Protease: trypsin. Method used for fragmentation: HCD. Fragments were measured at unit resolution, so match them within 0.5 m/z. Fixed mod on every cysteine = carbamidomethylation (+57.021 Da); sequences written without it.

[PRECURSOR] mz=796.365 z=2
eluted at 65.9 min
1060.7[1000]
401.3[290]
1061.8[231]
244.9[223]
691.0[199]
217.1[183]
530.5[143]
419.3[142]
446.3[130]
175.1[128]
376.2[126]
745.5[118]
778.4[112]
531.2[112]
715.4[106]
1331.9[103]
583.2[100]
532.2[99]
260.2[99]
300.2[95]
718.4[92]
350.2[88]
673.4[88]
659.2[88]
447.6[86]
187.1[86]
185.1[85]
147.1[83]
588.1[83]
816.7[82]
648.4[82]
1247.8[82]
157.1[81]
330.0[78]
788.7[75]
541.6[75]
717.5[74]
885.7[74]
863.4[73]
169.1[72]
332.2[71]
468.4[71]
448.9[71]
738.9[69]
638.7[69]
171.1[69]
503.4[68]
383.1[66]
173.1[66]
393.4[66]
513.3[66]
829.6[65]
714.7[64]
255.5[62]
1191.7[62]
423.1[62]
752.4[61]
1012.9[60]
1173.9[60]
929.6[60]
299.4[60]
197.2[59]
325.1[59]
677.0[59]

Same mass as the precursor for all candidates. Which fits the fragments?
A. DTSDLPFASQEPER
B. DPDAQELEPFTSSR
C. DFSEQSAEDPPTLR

A

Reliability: 99%
Marked peaks: 157.1 y1-H2O | 175.1 y1 | 217.1 b2 | 401.3 y3 or b4-H2O | 419.3 b4 | 513.3 y4-NH3 | 530.5 y4 | 738.9 y13 2+ | 745.5 y6 | 816.7 y7 | 829.6 b8-H2O | 1060.7 y9 | 1061.8 y9 M+1 | 1191.7 b11